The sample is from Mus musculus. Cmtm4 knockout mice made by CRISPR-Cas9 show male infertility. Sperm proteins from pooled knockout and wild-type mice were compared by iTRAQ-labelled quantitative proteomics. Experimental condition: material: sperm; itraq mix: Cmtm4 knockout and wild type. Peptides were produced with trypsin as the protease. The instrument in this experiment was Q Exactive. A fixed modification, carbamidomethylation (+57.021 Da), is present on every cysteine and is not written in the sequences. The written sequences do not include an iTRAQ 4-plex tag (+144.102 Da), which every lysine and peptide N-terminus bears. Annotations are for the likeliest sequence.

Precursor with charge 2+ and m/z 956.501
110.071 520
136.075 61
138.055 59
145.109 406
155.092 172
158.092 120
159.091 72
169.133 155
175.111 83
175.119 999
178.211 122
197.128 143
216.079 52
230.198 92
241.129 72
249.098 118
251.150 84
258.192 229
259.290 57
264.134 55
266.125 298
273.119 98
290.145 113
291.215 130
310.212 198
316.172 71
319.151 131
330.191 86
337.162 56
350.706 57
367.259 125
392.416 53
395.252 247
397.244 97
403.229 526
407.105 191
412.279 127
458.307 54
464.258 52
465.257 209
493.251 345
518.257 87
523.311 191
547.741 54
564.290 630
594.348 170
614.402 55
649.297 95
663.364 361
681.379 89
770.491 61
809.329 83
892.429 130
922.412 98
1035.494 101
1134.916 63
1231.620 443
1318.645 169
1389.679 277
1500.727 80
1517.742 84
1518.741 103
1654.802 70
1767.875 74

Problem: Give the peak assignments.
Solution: 175.12 y1 +R; 290.15 y2 +D; 403.23 y3 +I; 518.26 y4 +D; 649.30 y5 +M; 809.33 y6 +C; 922.41 y7 +I; 1035.49 y8 +L; 1231.62 y10 +PV; 1318.65 y11 +S; 1389.68 y12 +A; 1517.74 y13 +Q; 1654.80 y14 +H; 258.19 b1 +L; 395.25 b2 +H; 523.31 b3 +Q; 594.35 b4 +A; 681.38 b5 +S; 158.09 y1-NH3; 273.12 y2-NH3; 1500.73 y13-NH3; 663.36 b5-H2O; 230.20 a1; 367.26 a2; 169.13 PV-CO internal; 197.13 PV internal; 266.13 HQ internal; 310.21 PVL internal; 337.16 HQA internal; 397.24 SPVL internal; 407.11 CMD internal; 110.07 Imm-H; 145.11 cleaved tag; 1518.74 y13 isotope

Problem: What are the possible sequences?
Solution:
1. LHQASPVLICMDIDR 99%

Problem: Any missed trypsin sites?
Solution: No missed sites.